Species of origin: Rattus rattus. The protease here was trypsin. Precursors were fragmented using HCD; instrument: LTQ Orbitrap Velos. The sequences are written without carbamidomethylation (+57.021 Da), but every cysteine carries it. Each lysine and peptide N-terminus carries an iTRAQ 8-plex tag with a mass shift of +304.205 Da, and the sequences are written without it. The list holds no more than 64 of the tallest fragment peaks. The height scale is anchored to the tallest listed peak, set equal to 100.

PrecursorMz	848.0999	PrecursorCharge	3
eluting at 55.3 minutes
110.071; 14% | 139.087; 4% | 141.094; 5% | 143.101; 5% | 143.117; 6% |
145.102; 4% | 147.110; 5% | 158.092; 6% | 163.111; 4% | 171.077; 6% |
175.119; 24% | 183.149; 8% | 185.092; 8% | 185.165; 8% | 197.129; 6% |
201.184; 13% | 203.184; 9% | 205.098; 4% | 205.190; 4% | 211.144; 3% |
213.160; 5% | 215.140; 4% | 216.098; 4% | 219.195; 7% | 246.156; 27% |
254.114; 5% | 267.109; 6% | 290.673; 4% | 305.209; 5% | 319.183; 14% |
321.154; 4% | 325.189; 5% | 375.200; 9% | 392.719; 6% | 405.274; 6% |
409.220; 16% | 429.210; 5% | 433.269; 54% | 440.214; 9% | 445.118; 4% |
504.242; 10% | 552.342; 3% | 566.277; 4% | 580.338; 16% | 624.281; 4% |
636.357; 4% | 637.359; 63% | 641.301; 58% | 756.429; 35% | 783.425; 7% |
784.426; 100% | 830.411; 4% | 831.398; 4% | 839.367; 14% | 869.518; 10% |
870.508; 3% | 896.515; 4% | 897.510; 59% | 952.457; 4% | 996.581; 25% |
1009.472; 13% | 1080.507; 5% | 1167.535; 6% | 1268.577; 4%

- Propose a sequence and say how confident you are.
  1. QFGFIVLTTSAGIM[+15.9949]DHEEAR, probability 0.99

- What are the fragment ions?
  110.071: H immonium; 158.092: y1-NH3; 175.119: y1; 185.165: internal-IV-CO; 197.129: internal-LT-H2O; 205.098: internal-FG; 213.160: internal-IV; 215.140: internal-LT; 216.098: internal-SAG; 246.156: y2; 267.109: internal-HE; 305.209: intact tag; 321.154: y5++; 375.200: y3; 405.274: a1; 433.269: b1; 504.242: y4; 552.342: a2; 580.338: b2; 624.281: y5-NH3; 637.359: b3; 641.301: y5; 756.429: a4; 784.426: b4; 839.367: y7-CH4SO; 869.518: a5; 870.508: a5 M+1; 897.510: b5; 952.457: y8-CH4SO; 996.581: b6; 1009.472: y9-CH4SO; 1080.507: y10-CH4SO; 1167.535: y11-CH4SO; 1268.577: y12-CH4SO

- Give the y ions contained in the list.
  y1, y2, y3, y4 and y5.

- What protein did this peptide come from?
  Small ribosomal subunit protein uS8 (Rps15a, P62246, Rattus norvegicus), residues 98 to 117; number of other genes with the same peptide: 3.

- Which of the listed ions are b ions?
  b1, b2, b3, b4, b5 and b6.

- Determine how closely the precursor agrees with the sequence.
  The computed m/z is 848.1020; the error is therefore -2.4 ppm.